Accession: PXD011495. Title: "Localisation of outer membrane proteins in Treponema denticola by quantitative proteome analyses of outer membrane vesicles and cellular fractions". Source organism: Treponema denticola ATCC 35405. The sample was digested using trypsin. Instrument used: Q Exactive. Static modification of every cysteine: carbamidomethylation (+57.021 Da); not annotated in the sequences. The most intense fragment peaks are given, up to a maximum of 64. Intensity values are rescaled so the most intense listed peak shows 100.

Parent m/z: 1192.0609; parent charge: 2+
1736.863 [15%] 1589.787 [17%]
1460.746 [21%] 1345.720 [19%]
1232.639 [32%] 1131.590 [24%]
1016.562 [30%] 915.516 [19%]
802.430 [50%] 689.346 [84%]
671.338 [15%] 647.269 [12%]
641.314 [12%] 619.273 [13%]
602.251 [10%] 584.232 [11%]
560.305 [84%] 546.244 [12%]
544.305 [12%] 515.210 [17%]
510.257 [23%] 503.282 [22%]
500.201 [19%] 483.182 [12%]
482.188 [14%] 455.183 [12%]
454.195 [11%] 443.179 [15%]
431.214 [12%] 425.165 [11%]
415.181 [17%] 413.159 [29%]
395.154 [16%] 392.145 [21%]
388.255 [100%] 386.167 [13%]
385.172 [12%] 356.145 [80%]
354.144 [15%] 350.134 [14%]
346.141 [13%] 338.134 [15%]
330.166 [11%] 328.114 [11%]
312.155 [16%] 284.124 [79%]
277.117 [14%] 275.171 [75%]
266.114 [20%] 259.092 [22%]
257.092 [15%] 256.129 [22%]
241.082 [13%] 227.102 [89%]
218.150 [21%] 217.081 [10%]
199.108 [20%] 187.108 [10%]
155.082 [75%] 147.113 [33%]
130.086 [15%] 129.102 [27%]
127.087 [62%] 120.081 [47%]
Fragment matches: y1 at 147.113, y2 at 218.150, y3 at 275.171, y4 at 388.255, y5 at 503.282, y6 at 560.305, y7 at 689.346, y8 at 802.430, y9 at 915.516, y10 at 1016.562, y11 at 1131.590, y12 at 1232.639, y13 at 1345.720, y14 at 1460.746, y15 at 1589.787, y16 at 1736.863, b2 at 155.082, b3 at 284.124, b5 at 500.201, b6 at 647.269, y1-H2O at 129.102, y1-NH3 at 130.086, y7-H2O at 671.338, b3-H2O at 266.114, b4-H2O at 395.154, b5-H2O at 482.188, a2 at 127.087, a3 at 256.129, a6 at 619.273, int PE-CO at 199.108, int ES at 217.081, int PE at 227.102, int EE-H2O at 241.082, int EE at 259.092, int FE at 277.117, int DLT-H2O at 312.155, int DLT at 330.166, int PEE-H2O at 338.134, int PEE at 356.145, int FED at 392.145, int IEGD at 415.181, int LTDT at 431.214, int PEES at 443.179, imm(F) at 120.081
Sequence: GPEESFFEDLTDTLIEGDIGAK (99%)
Share of listed intensity explained: 84%; Backbone bonds with an ion: 19 of 21; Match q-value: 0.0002; From protein: Signal recognition particle-docking protein FtsY (ftsY, Q73L22); Residues: 19-40; Observed mass: 2382.107 Da; Residues the ladder does not order: G1-P2, E4-S5